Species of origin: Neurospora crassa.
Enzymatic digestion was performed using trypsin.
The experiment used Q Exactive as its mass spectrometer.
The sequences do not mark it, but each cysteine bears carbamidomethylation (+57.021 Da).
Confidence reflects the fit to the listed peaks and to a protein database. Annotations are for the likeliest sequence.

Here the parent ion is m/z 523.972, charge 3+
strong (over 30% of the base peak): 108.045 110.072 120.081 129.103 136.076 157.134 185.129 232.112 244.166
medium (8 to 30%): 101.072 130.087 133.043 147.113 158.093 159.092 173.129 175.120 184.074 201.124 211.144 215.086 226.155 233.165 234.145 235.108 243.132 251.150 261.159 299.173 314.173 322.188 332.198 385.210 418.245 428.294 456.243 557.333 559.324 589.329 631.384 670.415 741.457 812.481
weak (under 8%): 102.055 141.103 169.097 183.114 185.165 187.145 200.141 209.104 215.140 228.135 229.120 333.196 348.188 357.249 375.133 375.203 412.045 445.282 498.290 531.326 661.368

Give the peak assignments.
immonium Q 101.072, immonium E 102.055, immonium F 120.081, y1-H2O+ 129.103, y1-NH3+ 130.087, y1+ 147.113, a2+ 157.134, b2+ 185.129, y2-H2O+ 226.155, y2+ 244.166, LNA internal 299.173, ALE internal 314.173, b3+ 332.198, y3+ 357.249, FLN internal 375.203, AALE internal 385.210, b4+ 445.282, y5+ 557.333, b5+ 559.324, y6+ 670.415, y7+ 741.457, y8+ 812.481

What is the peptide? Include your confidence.
LAFLNAQAALEALPK
Probability correct: 0.99

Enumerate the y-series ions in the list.
y1, y2, y3, y5, y6, y7 and y8.

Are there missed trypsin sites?
None.